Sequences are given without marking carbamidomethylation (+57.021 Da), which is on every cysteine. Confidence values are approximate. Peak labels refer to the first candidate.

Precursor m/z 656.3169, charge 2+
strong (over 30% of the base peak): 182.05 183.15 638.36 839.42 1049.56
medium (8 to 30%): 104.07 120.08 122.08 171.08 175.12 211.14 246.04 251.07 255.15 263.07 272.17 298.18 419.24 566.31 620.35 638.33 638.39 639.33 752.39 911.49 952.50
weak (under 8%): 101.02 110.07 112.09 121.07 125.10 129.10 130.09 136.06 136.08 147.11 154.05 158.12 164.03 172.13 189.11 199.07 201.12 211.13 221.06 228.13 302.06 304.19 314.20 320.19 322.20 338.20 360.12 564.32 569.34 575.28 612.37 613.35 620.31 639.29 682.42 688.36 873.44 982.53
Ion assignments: y1 = 175.12; y2 = 272.17; y3 = 419.24; y4 = 566.31; y5 = 752.39; y6 = 839.42; y7 = 952.50; y8 = 1049.56; b2 = 263.07; b3 = 360.12; y2-NH3 = 255.15; b2-CH4SO = 199.07; int PLS = 298.18; imm R-NH3 = 112.09; imm F = 120.08
Suggested sequence: DM[Oxidation]PLSWFFPR
Match confidence: secure, 99%
Modified residues: oxidation on M2 | Calculated mass: 1310.6118 Da | Precursor error: +5.7 ppm | Share of listed intensity explained: 33% | Cleavages seen: 8 of 9 | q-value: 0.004 | Order not shown by the fragments: D1-M2

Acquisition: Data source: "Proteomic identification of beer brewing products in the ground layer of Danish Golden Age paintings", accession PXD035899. Sample details: material: painting ground layer (canvas). The sample was digested using trypsin. The peptide ions were fragmented by HCD; the mass spectrometer was Q Exactive HF.